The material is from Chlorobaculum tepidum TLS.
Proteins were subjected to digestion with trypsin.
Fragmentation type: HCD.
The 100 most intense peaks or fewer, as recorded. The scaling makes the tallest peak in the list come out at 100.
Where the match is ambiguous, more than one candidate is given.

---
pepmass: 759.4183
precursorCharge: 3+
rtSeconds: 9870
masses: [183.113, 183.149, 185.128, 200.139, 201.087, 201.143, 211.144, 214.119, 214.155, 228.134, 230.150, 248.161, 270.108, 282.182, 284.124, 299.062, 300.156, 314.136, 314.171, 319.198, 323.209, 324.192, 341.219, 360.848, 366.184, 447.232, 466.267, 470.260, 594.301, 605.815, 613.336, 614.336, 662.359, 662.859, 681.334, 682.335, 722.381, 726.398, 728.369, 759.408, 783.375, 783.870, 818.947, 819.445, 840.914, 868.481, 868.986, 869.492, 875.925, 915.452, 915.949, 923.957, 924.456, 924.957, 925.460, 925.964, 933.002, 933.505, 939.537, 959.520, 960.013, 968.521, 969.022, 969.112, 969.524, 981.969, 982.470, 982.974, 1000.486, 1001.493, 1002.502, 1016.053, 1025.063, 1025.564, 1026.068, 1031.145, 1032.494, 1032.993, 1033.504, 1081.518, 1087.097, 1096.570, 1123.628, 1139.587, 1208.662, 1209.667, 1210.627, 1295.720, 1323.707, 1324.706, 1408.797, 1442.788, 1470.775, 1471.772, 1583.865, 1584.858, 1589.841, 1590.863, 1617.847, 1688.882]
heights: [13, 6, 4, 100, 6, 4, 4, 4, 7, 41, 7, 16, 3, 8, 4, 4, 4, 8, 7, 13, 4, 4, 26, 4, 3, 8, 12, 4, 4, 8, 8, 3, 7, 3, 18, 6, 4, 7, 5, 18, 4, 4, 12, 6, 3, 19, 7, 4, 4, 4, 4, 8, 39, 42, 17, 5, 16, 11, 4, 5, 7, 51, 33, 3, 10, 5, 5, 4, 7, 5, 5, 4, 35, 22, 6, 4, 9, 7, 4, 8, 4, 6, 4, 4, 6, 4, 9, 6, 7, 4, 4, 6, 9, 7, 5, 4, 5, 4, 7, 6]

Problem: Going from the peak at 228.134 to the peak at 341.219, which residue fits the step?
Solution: Peak-to-peak difference 113.085; matches leucine or isoleucine (L/I), residue mass 113.084.

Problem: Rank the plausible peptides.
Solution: NLIAEVNASRPTAVNLFFATK (prob. 0.99)

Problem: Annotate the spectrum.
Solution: 185.128 internal IA; 200.139 a2; 201.087 internal AE; 201.143 a2 13C; 214.119 internal VN; 228.134 b2; 230.150 y2-H2O; 248.161 y2; 300.156 internal AEV; 314.171 internal IAE; 319.198 y3; 323.209 b3-H2O; 324.192 b3-NH3; 341.219 b3; 366.184 internal FFA; 466.267 y4; 613.336 y5; 614.336 y5 13C; 726.398 y13 2+; 818.947 y15 2+; 819.445 y15 2+ 13C; 868.481 y16 2+; 868.986 y16 2+ 13C; 869.492 y16 2+ 13C2; 933.002 y17 2+; 933.505 y17 2+ 13C; 939.537 y8; 959.520 y18-H2O 2+; 960.013 y18-NH3 2+; 968.521 y18 2+; 969.022 y18 2+ 13C; 969.524 y18 2+ 13C2; 1016.053 y19-H2O 2+; 1025.063 y19 2+; 1025.564 y19 2+ 13C; 1026.068 y19 2+ 13C2; 1208.662 y11; 1209.667 y11 13C